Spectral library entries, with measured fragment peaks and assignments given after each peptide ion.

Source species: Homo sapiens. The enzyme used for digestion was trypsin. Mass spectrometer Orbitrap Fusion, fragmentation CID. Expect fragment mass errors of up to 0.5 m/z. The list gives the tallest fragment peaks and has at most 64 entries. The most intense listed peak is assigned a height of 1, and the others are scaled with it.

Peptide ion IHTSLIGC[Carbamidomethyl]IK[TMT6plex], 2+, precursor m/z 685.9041
251.13(0.127) [b2],376.20(0.260) [y1],489.35(0.102) [y2],534.24(0.095) [b5-H2O],552.29(0.177) [b5],626.91(0.050),629.52(0.053) [y9 2+],636.73(0.062)
643.11(0.189),645.51(0.086),647.37(0.083) [b6-H2O],648.18(0.067),649.33(0.152) [y3],655.64(0.130),656.94(0.096),665.32(0.548) [b6]
666.04(0.061),668.07(0.194),671.27(0.083),673.17(0.071),674.84(0.081),676.89(1.000) [prec-H2O 2+],677.65(0.113),679.21(0.083)
706.42(0.635) [y4],707.36(0.066) [y4 isotope],708.20(0.063),714.10(0.074),715.12(0.064),717.94(0.048),722.49(0.121) [b7],726.31(0.110)
732.56(0.080),736.67(0.104),739.34(0.056),747.38(0.094),750.92(0.056),754.56(0.055),757.62(0.070),762.26(0.052)
769.56(0.057),772.34(0.053),776.69(0.057),778.02(0.060),782.95(0.064),789.42(0.058),795.26(0.089),800.11(0.048)
803.45(0.047),811.35(0.048),819.55(0.339) [y5],820.63(0.058) [y5 isotope],821.66(0.071),831.63(0.066),835.40(0.050),882.50(0.075) [b8]
904.83(0.110),932.64(0.096) [y6],949.78(0.054),950.60(0.065),951.44(0.089),995.54(0.187) [b9],1019.71(0.201) [y7],1120.74(0.420) [y8]
Match confidence: 0.99

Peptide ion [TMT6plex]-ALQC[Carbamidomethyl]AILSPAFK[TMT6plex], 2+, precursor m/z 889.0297
376.28(0.144) [y1],523.46(0.217) [y2],524.63(0.168),542.45(0.200) [b3],672.24(0.144),691.48(1.000) [y4],695.04(0.122),703.16(0.132)
713.77(0.135),773.41(0.886) [b5],774.50(0.188) [b5 isotope],778.53(0.817) [y5],840.07(0.249),851.74(0.646),852.91(0.158),856.55(0.138)
862.13(0.307),865.62(0.177),866.98(0.171),867.62(0.788),868.31(0.201),869.46(0.200),870.39(0.131),871.44(0.304)
873.62(0.127) [y6-H2O],874.33(0.292),875.51(0.198),877.55(0.180),878.68(0.198),880.44(0.181),891.62(0.424) [y6],904.38(0.122)
912.68(0.169),922.17(0.120),926.63(0.286),942.60(0.439),943.98(0.154),947.76(0.670),961.68(0.144),968.88(0.134)
984.59(0.152),999.64(0.530) [b7],1000.98(0.377),1004.67(0.242) [y7],1024.76(0.208),1026.37(0.131),1041.02(0.164),1067.56(0.134)
1068.75(0.208) [b8-H2O],1075.85(0.198) [y8],1077.76(0.281),1079.77(0.173),1081.97(0.139),1086.74(0.673) [b8],1087.59(0.269) [b8 isotope],1094.12(0.155)
1111.94(0.160),1119.54(0.172),1120.60(0.172),1235.78(0.425) [y9],1276.85(0.121),1346.67(0.124),1363.94(0.365) [y10],1620.07(0.317)
Match confidence: 0.99

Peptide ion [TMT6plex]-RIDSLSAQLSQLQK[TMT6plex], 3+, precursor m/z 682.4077
230.14(0.142),301.20(0.133),307.62(0.082) [b3 2+],360.21(0.094),372.18(0.394),376.23(0.330) [y1],447.24(0.171),475.28(0.109)
487.34(0.140),503.26(0.624),504.29(0.442) [y2],505.33(0.074) [y2 isotope],536.86(0.076),550.85(0.353) [b8 2+],560.35(0.109),603.40(0.099)
607.34(0.320) [b9 2+],617.39(0.311) [y3],630.48(0.085),633.24(0.096),650.71(0.246) [b10 2+],651.35(0.082),653.99(0.075),660.38(0.085)
661.20(0.113),662.61(0.081),665.46(0.094),667.49(0.075),670.65(0.178),672.64(0.118),673.48(0.185),676.61(0.255) [prec-H2O 3+]
700.89(0.093),706.07(0.259) [b11-H2O 2+],715.14(0.543) [b11 2+],722.05(0.134),745.46(0.136) [y4],746.53(0.109),764.50(0.092),771.49(0.487) [b12 2+]
776.40(0.075),804.53(0.109),814.96(0.121),826.80(0.095),832.57(0.248) [y5],835.55(0.180) [b13 2+],856.54(0.095),861.56(1.000)
862.57(0.110),873.82(0.086),913.69(0.094),917.57(0.091),944.27(0.108),945.48(0.294) [y6],946.31(0.080) [y6 isotope],988.61(0.186)
992.68(0.172),1004.58(0.199),1063.70(0.090),1206.77(0.135),1207.75(0.094),1208.71(0.084),1209.73(0.157),1431.88(0.085) [y11]
Match confidence: 0.99